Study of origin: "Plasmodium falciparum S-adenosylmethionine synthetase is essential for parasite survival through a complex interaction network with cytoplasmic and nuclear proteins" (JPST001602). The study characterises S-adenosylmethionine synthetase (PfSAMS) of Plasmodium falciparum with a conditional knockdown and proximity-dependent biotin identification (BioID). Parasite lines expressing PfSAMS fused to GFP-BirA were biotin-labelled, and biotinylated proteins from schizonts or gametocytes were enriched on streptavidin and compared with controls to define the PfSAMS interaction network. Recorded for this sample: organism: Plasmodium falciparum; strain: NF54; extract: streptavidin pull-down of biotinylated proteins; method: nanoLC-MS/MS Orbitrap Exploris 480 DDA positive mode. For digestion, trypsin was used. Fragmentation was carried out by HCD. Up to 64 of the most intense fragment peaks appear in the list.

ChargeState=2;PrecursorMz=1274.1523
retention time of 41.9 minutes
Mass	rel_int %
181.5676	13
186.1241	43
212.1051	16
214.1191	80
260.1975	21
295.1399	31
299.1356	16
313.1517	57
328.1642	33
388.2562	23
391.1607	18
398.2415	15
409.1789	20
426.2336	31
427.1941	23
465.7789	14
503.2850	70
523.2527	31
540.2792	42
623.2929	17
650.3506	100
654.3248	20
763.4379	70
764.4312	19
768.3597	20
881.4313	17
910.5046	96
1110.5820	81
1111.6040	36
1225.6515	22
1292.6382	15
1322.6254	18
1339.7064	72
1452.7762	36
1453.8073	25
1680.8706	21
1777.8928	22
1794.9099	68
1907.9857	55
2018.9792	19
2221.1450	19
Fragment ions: a2 at 186.1241, int NP at 212.1051, b2 at 214.1191, y2 at 260.1975, int PSQ-H2O at 295.1399, int NPS at 299.1356, int PSQ at 313.1517, b3 at 328.1642, y3 at 388.2562, int FDQ at 391.1607, int PSQI at 426.2336, int NPSQ at 427.1941, y4 at 503.2850, int FLFD at 523.2527, int PSQIN at 540.2792, y5 at 650.3506, int PSQINN at 654.3248, y6 at 763.4379, y7 at 910.5046, y19²⁺ at 1110.5820, y10 at 1225.6515, y11 at 1339.7064, y12 at 1452.7762, y14 at 1680.8706, y15-NH3 at 1777.8928, y15 at 1794.9099, y16 at 1907.9857
ID: NVNPSQINNNINDSIFLFDQLK, 99%
Modified residues: none
Precursor error: +5.3 ppm
Bonds covered: 14 of 21
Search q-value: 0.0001
Order not fixed by the main ion series: N1-V2, P4-Q6, D13-I15, L21-K22